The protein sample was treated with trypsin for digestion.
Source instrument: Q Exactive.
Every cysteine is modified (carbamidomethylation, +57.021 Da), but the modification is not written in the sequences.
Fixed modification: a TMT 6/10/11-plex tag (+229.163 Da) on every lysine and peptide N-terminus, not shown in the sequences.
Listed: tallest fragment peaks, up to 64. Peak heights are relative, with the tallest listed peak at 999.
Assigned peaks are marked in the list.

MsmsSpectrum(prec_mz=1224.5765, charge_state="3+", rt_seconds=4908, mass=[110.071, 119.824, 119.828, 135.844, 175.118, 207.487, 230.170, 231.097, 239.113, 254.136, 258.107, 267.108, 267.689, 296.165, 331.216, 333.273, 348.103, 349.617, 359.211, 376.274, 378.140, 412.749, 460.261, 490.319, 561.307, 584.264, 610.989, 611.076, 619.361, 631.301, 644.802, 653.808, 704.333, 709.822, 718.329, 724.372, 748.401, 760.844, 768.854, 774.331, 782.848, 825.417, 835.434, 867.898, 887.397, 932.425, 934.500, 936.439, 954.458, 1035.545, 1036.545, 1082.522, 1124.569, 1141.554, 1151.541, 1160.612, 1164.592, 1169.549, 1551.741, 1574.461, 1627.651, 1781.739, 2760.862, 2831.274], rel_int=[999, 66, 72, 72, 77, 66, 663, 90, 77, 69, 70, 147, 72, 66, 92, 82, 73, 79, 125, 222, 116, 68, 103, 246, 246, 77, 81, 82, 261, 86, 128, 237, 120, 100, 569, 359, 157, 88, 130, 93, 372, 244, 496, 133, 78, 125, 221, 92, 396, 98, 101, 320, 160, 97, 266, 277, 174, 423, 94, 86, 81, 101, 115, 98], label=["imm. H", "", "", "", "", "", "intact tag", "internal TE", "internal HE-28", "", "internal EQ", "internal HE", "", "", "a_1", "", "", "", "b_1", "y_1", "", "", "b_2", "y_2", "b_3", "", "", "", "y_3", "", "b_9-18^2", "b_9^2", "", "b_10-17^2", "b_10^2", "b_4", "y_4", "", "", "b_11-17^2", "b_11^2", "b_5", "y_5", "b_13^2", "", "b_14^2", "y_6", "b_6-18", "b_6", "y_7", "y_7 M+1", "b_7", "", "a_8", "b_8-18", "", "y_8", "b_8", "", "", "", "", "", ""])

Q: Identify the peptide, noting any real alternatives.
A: {"ETTYTEQSHEELGEAGEASQTETVSEENK": "high"}

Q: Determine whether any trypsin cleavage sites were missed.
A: Missed sites: 0.

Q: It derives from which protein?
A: Oxysterol-binding protein-related protein 8 (OSBPL8, Q9BZF1), residues 376 to 404.